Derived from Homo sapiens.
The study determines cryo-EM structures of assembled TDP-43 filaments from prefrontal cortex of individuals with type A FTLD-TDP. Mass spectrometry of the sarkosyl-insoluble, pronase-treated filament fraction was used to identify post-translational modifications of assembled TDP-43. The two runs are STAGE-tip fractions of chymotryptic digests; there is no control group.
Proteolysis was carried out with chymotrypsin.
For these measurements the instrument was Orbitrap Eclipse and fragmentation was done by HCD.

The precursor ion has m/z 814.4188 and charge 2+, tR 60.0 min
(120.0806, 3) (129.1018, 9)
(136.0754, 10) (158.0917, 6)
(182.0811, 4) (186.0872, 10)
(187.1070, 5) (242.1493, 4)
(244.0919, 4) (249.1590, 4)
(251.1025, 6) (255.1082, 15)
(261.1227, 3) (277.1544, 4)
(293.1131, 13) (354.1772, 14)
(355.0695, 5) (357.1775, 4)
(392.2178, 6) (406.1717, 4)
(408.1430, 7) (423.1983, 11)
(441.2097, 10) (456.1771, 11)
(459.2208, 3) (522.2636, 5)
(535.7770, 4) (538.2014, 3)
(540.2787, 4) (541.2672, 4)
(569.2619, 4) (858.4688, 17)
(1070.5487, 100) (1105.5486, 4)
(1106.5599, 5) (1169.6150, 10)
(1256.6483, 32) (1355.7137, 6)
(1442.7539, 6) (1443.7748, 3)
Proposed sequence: NASVSVPDSSGPERIL
Chance of being right: 90%
PTMs: none; Molecular formula: C68H114N20O26; Calculated mass: 1626.8213 Da; Precursor mass error: +1.1 ppm; Explained intensity: 64%; Protein: Heterogeneous nuclear ribonucleoprotein K (HNRNPK, P61978); Protein's organism: Homo sapiens; Measured neutral mass: 1626.823 Da; Order not fixed by the main ion series: N1-A2, P7-D8, S9-L16
Interpreted peaks: 158.09 -> a2 | 186.09 -> b2 | 187.11 -> internal SV | 255.11 -> b3-H2O | 354.18 -> b4-H2O | 441.21 -> b5-H2O | 459.22 -> b5 | 535.78 -> y10++ | 540.28 -> b6-H2O | 541.27 -> b6-NH3 | 858.47 -> y8 | 1070.55 -> y10 | 1169.62 -> y11 | 1256.65 -> y12 | 1355.71 -> y13 | 1442.75 -> y14